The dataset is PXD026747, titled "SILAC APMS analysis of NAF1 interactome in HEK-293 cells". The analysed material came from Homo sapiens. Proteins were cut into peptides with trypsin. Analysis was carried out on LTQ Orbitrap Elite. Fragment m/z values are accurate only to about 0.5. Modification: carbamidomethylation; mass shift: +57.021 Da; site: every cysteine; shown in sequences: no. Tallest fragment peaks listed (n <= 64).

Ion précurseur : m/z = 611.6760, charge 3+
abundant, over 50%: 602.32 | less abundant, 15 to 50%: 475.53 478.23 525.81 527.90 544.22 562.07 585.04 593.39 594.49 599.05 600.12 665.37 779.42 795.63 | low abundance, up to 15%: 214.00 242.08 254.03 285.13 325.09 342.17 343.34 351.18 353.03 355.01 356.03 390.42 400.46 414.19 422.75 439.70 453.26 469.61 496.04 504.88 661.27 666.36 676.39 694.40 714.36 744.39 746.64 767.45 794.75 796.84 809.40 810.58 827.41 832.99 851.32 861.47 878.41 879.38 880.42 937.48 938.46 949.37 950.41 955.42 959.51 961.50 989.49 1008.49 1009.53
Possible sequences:
1. K[+4.0251]AHLMEIQVNGGTVAEK[+4.0251] - 0.99
Calculated mass: 1832.0066 Da | Precursor error: -0.2 ppm | Explained intensity: 33% | Backbone bonds with an ion: 7 of 16 | Protein's organism: Homo sapiens | Neutral mass: 1832.006 Da | Residues the ladder does not order: K1-A2, H3-E6, G11-V14, A15-K17
Labelled peaks: y3 (351.18), y9 2+ (439.70), b8 2+ (478.23), b9 2+ (527.90), y15 3+ (544.22), b10 2+ (585.04), y7 (665.37), y7 isotope (666.36), b6 (714.36), y8 (779.42), b7-H2O (809.40), b7 (827.41), b16-H2O 2+ (832.99), y9 (878.41), y9 isotope (879.38), b8 (955.42)